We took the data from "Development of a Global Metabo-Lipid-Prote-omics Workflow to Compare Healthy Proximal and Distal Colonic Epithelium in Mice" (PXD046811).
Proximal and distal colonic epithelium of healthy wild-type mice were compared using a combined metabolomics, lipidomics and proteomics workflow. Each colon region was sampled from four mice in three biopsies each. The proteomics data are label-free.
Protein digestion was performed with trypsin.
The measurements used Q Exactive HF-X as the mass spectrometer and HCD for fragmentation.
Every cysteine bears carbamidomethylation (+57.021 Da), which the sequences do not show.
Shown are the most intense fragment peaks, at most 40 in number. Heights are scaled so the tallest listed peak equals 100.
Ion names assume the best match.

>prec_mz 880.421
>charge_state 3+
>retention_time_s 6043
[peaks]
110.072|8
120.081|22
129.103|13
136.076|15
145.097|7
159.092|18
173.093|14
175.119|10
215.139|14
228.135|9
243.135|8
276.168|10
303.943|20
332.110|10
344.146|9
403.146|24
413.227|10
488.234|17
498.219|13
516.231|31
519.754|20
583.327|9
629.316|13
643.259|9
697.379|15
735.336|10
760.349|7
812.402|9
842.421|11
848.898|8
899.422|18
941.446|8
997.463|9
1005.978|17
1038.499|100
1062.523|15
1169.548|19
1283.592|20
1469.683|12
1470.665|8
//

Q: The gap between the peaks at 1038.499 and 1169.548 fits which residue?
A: Spacing 131.049 -> methionine (M), residue mass 131.040.

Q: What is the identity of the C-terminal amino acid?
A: Arginine, written R.

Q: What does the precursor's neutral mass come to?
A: Using (m/z − 1.00728) × 3, the mass is 2638.241 Da.

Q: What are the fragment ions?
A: 175.12 = y1 +R; 276.17 = y2 +T; 413.23 = y3 +H; 583.33 = y5 +GL; 697.38 = y6 +N; 812.40 = y7 +D; 941.45 = y8 +E; 1038.50 = y9 +P; 519.75 = y9++; 1169.55 = y10 +M; 1283.59 = y11 +N; 735.34 = y12++ +W; 848.90 = y15++ +GGL; 899.42 = y16++ +T; 1005.98 = y18++ +NV; 1062.52 = y19++ +I; 173.09 = b2 +AT; 403.15 = b4 +DD; 516.23 = b5 +L; 629.32 = b6 +I; 842.42 = b8 +NV; 997.46 = y18-NH3++; 498.22 = b5-H2O; 145.10 = a2; 488.23 = a5; 228.14 = internal IN; 332.11 = internal TDD; 344.15 = internal DDL; 110.07 = immonium H; 159.09 = immonium W

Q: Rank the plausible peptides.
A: ATDDLINVTGGLWNMPEDNGLHTR
Confidence: 99%

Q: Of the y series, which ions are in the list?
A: y1, y2, y3, y5, y6, y7, y8, y9, y10, y11, y12, y15, y16, y18 and y19.